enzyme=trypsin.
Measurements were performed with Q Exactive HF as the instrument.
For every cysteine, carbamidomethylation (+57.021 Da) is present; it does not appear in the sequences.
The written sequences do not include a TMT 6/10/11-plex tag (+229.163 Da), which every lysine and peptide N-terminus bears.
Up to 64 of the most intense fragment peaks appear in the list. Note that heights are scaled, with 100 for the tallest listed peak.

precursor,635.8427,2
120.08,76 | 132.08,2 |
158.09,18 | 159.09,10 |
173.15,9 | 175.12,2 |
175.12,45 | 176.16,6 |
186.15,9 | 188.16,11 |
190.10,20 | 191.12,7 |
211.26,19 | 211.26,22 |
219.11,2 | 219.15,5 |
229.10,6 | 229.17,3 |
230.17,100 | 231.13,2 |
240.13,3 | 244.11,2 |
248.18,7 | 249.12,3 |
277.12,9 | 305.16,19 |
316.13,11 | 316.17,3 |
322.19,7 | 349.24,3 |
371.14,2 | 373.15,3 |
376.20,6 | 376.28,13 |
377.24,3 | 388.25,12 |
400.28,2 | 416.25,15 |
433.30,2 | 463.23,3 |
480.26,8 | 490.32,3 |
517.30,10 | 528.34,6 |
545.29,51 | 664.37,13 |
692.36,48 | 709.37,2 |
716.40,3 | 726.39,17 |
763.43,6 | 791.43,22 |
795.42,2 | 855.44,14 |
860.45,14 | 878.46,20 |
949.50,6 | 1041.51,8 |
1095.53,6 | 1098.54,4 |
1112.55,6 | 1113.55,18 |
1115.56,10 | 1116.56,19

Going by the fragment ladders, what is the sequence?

Precursor m/z 635.8427 at 2+ works out to 1269.671 Da neutral mass.

y series read C-terminus first; origin at water plus a proton (19.018):
y1 175.12: +156.10 = R
y2 322.19: +147.07 = F
y4 480.26: +158.07 = perhaps A + S, or G + T (order unknown)
y6 726.39: +246.13 = perhaps F + V (order unknown)
y7 855.44: +129.05 = E
From the final y ion to the full peptide (MH+): 415.24 = W with the terminal +229.16

b ladder as read from the N-terminus, with a proton (1.007) as the base:
b1 416.25: +415.24 = W with the terminal +229.16
b2 545.29: +129.04 = E
b3 692.36: +147.07 = F
b4 791.43: +99.07 = V
b5 878.46: +87.03 = S
b6 949.50: +71.04 = A
How far from the last b ion to MH+ minus water? 303.17 = perhaps F + R (order unknown)

Peptide matched to the spectrum: WEFVSAFR, computed mass 1269.671 Da.

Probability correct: 99%
Ions assigned: 120.08: imm F, 158.09: y(1)-NH3, 159.09: imm W, 175.12: y(1), 191.12: AF-CO internal, 219.11: AF internal, 230.17: whole tag, 249.12: EF-CO internal, 277.12: EF internal, 305.16: y(2)-NH3, 322.19: y(2), 376.20: y(3)-NH3, 388.25: a(1), 416.25: b(1), 463.23: y(4)-NH3, 480.26: y(4), 517.30: a(2), 545.29: b(2), 664.37: a(3), 692.36: b(3), 709.37: y(6)-NH3, 726.39: y(6), 763.43: a(4), 791.43: b(4), 855.44: y(7), 860.45: b(5)-H2O, 878.46: b(5), 949.50: b(6)